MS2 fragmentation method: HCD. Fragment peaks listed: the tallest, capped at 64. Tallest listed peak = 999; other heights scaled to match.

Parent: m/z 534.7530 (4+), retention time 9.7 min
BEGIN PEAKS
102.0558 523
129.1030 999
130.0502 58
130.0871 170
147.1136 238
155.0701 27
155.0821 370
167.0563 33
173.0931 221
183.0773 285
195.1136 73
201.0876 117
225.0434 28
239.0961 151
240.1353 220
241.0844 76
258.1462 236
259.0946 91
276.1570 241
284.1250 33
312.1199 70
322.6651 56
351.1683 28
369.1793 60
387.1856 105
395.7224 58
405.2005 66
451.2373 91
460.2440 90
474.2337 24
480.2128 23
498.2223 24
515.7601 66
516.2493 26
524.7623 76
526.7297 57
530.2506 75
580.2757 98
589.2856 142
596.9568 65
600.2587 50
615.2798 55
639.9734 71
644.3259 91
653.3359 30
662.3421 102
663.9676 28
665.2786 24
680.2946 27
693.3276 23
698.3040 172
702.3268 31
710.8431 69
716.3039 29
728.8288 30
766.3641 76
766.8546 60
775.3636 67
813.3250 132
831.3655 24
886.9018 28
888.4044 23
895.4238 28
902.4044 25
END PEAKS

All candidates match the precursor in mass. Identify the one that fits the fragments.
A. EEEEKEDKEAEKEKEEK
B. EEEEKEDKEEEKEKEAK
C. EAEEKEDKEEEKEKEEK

EAEEKEDKEEEKEKEEK, listed as C. b and y ions matched to peaks: 8 for A, 4 for B and 16 for C.

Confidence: almost certain
Annotated peaks: 147.1136 = y1, 276.1570 = y2, 405.2005 = y3, 662.3421 = y5, 395.7224 = y6^2+, 460.2440 = y7^2+, 524.7623 = y8^2+, 589.2856 = y9^2+, 653.3359 = y10^2+, 710.8431 = y11^2+, 474.2337 = y11^3+, 775.3636 = y12^2+, 201.0876 = b2, 716.3039 = b6, 480.2128 = b8^2+, 663.9676 = b16^3+, 129.1030 = y1-H2O, 130.0871 = y1-NH3, 258.1462 = y2-H2O, 387.1856 = y3-H2O, 644.3259 = y5-H2O, 322.6651 = y5-H2O^2+, 451.2373 = y7-H2O^2+, 515.7601 = y8-H2O^2+, 516.2493 = y8-NH3^2+, 580.2757 = y9-H2O^2+, 702.3268 = y11-NH3^2+, 766.3641 = y12-H2O^2+, 766.8546 = y12-NH3^2+, 895.4238 = y14-NH3^2+, 183.0773 = b2-H2O, 312.1199 = b3-H2O, 698.3040 = b6-H2O, 813.3250 = b7-H2O, 600.2587 = b10-H2O^2+, 665.2786 = b11-NH3^2+, 728.8288 = b12-H2O^2+, 102.0558 = a1, 173.0931 = a2, 530.2506 = parent-H2O^4+, 241.0844 = int(EE-H2O), 259.0946 = int(EE)